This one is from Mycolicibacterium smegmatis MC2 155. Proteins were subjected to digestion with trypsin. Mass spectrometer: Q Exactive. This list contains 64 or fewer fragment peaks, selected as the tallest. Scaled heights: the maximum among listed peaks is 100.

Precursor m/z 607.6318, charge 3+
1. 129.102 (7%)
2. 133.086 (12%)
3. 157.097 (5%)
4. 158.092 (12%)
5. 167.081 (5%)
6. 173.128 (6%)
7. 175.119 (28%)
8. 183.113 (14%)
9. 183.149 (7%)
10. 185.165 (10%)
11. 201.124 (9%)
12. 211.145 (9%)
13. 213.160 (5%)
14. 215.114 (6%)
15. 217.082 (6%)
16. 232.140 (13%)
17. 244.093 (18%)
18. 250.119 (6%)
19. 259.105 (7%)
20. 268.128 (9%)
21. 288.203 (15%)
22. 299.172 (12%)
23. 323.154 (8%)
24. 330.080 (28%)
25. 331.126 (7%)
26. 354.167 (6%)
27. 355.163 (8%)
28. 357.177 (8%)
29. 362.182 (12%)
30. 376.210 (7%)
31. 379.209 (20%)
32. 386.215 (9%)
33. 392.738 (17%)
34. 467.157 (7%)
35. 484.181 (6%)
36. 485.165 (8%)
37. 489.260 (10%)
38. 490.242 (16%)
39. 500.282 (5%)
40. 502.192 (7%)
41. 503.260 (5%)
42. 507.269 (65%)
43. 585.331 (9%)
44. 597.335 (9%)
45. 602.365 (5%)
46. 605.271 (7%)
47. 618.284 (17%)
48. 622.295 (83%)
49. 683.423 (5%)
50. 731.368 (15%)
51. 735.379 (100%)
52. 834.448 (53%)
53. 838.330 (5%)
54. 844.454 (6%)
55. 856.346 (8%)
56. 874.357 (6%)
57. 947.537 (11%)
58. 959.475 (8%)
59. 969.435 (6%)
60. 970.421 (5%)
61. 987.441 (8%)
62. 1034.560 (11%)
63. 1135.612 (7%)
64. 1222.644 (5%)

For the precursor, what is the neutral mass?
1819.874 Da, i.e. (m/z − 1.00728) × 3.

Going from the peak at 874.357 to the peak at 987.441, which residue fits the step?
The peaks are 113.084 apart, matching leucine or isoleucine (L/I) with residue mass 113.084.

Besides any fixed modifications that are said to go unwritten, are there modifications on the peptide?
No, nothing to report.

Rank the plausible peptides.
GGESGNPSTSLVLDQFGR [high, 99%]

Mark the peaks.
y1-NH3 (158.092), int(SL-CO) (173.128), y1 (175.119), int(SL-H2O) (183.113), int(LV-CO) (185.165), int(SL) (201.124), int(LV) (213.160), y2-NH3 (215.114), int(ES) (217.082), y2 (232.140), b3 (244.093), int(SGN) (259.105), b4 (331.126), int(LDQ) (357.177), y3-NH3 (362.182), y3 (379.209), b6-H2O (484.181), b6-NH3 (485.165), y4-H2O (489.260), y4-NH3 (490.242), b6 (502.192), y4 (507.269), y5-NH3 (605.271), y5 (622.295), y6 (735.379), y7 (834.448), b10-H2O (856.346), b10 (874.357), y8 (947.537), b11-H2O (969.435), b11-NH3 (970.421), b11 (987.441), y9 (1034.560), y10 (1135.612), y11 (1222.644)